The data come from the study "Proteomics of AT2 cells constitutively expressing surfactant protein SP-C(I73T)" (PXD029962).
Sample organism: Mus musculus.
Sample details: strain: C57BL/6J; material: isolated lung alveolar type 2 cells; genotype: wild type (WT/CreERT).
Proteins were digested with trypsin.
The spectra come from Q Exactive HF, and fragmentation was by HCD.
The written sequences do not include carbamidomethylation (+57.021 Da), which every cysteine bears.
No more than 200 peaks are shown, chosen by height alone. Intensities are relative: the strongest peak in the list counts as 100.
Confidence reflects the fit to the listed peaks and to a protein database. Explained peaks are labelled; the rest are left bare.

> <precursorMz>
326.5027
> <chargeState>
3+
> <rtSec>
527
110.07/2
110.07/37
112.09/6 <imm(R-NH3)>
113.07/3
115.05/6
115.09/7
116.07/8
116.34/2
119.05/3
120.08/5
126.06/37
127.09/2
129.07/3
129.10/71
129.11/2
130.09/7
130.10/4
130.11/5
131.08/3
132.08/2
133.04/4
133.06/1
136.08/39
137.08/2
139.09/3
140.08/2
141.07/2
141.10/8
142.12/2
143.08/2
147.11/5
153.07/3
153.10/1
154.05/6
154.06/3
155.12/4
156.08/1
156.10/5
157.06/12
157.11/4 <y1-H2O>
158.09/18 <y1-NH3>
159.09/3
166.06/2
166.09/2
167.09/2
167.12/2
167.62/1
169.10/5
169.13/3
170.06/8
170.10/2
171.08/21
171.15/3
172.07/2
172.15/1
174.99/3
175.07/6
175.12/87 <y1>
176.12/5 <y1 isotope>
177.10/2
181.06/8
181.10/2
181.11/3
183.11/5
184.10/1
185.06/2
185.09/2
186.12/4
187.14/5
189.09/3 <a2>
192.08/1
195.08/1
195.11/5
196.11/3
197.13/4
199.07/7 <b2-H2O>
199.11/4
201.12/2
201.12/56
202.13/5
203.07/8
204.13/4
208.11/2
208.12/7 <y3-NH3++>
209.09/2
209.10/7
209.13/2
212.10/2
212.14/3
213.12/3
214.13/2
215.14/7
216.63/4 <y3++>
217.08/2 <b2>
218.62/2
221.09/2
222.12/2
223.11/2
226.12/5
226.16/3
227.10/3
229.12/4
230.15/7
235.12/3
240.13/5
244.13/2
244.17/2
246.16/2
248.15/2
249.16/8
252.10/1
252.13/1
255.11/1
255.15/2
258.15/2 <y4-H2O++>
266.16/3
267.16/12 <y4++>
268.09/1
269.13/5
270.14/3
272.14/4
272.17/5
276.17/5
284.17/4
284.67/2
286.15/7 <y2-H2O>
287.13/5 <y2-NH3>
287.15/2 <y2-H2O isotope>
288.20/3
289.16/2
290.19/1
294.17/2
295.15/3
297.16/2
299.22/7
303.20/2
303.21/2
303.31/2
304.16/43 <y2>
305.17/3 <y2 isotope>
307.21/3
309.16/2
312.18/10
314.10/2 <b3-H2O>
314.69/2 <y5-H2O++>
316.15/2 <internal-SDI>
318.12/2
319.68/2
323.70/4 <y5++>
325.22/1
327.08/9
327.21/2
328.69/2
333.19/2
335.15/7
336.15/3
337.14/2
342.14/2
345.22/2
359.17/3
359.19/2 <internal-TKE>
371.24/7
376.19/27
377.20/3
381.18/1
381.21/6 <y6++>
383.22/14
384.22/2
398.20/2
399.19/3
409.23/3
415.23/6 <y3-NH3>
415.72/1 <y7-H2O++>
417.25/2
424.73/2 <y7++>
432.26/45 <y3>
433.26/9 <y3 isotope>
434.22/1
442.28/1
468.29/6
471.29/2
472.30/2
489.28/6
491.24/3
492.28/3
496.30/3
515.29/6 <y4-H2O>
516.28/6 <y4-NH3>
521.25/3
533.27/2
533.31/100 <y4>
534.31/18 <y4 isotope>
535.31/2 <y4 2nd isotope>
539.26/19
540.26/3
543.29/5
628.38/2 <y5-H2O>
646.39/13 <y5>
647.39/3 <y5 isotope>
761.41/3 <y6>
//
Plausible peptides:
1. ESDITKER (prob. 99%)
PTMs: none
Chemical formula: C39H68N12O17
Theoretical neutral mass: 976.4825 Da
Bond coverage: 7 of 7
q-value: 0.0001
Stretches of unproven order: none